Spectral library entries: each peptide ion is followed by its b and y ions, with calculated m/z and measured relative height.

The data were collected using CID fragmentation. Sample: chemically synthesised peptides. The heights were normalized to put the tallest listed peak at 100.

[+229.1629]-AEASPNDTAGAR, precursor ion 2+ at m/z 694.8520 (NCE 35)
301.2073=7.50 = b1
303.1775=11.25 = y3
374.2146=3.75 = y4
401.1961=1.25 = y8++
430.2499=20.00 = b2
444.7121=5.00 = y9++
475.2623=66.26 = y5
480.2307=2.50 = y10++
501.2870=12.50 = b3
544.7520=7.50 = y11++
588.3190=26.25 = b4
590.2892=5.00 = y6
685.3718=100.00 = b5
799.4147=2.50 = b6
801.3849=18.75 = y8
888.4170=8.75 = y9
914.4417=58.74 = b7
959.4541=15.00 = y10
1015.4894=2.50 = b8
1086.5265=10.00 = b9
1088.4967=26.25 = y11
1143.5480=2.50 = b10
1214.5851=16.25 = b11

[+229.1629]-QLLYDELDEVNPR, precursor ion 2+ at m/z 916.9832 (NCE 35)
358.2288=14.71 = b1
386.2146=4.41 = y3
471.3128=22.06 = b2
485.2831=17.65 = y4
486.2433=2.94 = y8++
543.7567=4.41 = y9++
584.3969=19.12 = b3
614.3256=60.30 = y5
625.2884=29.42 = y10++
729.3526=11.77 = y6
747.4603=16.17 = b4
842.4366=16.17 = y7
862.4872=100.00 = b5
971.4792=47.07 = y8
991.5298=14.71 = b6
1086.5062=17.65 = y9
1104.6139=7.35 = b7
1219.6407=48.54 = b8
1249.5696=29.42 = y10
1348.6833=10.30 = b9
1362.6536=16.17 = y11
1447.7518=8.83 = b10
1475.7377=19.12 = y12
1561.7947=10.30 = b11
1658.8475=5.88 = b12

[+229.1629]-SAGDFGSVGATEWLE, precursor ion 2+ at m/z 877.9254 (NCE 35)
261.1445=2.82 = y2
388.2393=1.41 = b2
447.2238=11.27 = y3
560.2878=7.04 = b4
576.2664=4.23 = y4
677.3141=16.90 = y5
707.3562=14.08 = b5
748.3512=100.00 = y6
764.3776=9.86 = b6
805.3727=42.26 = y7
851.4097=18.31 = b7
904.4411=8.45 = y8
950.4781=52.13 = b8
991.4731=5.64 = y9
1007.4995=5.64 = b9
1048.4945=9.86 = y10
1078.5366=23.95 = b10
1179.5844=15.49 = b11
1195.5630=4.23 = y11
1308.6270=29.57 = b12
1310.5900=1.41 = y12
1367.6113=1.41 = y13
1494.7063=12.68 = b13

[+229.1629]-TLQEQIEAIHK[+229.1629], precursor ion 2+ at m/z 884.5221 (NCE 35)
331.2179=16.00 = b1
376.2757=75.98 = y1
444.3019=18.01 = b2
470.2949=2.00 = y6++
513.3347=100.00 = y2
572.3605=34.01 = b3
598.8455=4.00 = y8++
626.4187=29.00 = y3
696.8879=4.00 = b10++
697.4558=60.01 = y4
701.4031=37.99 = b4
719.4168=9.00 = y10++
826.4984=42.99 = y5
829.4617=52.00 = b5
939.5825=27.00 = y6
942.5458=38.99 = b6
1067.6411=23.00 = y7
1071.5884=58.01 = b7
1142.6255=70.02 = b8
1196.6836=24.00 = y8
1255.7096=83.98 = b9
1324.7422=18.99 = y9
1392.7684=35.01 = b10
1437.8263=16.00 = y10